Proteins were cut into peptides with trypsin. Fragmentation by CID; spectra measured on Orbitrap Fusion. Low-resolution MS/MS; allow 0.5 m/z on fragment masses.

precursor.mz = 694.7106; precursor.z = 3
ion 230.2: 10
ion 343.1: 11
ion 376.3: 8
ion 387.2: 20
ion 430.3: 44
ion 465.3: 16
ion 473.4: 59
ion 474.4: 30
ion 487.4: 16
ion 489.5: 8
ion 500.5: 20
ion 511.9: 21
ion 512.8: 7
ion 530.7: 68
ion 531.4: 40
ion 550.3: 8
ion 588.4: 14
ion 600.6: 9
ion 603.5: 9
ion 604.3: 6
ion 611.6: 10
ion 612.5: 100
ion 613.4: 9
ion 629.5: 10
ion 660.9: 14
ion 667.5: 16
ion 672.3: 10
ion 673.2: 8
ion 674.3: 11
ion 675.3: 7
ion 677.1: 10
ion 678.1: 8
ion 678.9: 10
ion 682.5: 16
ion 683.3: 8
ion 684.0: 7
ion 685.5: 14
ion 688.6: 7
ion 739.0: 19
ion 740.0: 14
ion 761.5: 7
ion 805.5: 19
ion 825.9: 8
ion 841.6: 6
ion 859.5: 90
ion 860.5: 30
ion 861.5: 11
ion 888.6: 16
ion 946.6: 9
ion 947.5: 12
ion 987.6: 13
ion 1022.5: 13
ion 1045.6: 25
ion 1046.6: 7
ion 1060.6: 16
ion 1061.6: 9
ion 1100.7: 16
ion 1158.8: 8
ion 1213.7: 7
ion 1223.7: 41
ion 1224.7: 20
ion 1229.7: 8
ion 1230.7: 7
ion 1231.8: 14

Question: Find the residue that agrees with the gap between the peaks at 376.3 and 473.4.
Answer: A residue mass of 97.1, that of proline (P), matches the observed gap of 97.1.

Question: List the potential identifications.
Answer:
#1 [TMT6plex]-SPPSYSVLYPSSDPK[TMT6plex] (confidence 99%)

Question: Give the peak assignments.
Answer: {"y1": 376.3, "y2": 473.4, "y3": 588.4, "y6": 859.5, "y6 2+": 430.3, "y7": 1022.5, "y7 2+": 511.9, "b5": 761.5, "b7": 947.5, "b8": 1060.6, "b8 2+": 530.7, "b9": 1223.7, "b9 2+": 612.5, "b10 2+": 660.9, "b13 2+": 805.5, "y6-H2O": 841.6, "y13-H2O 2+": 825.9, "b7-H2O 2+": 465.3, "b9-H2O 2+": 603.5, "b12-H2O 2+": 739.0, "y6 13C": 860.5, "b8 13C": 1061.6, "b9 13C": 1224.7}

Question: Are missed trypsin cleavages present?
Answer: None present.

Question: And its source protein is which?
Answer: Synaptopodin (SYNPO, Q8N3V7), residues 580 to 594.

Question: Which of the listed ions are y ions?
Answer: y1, y2, y3, y6 and y7.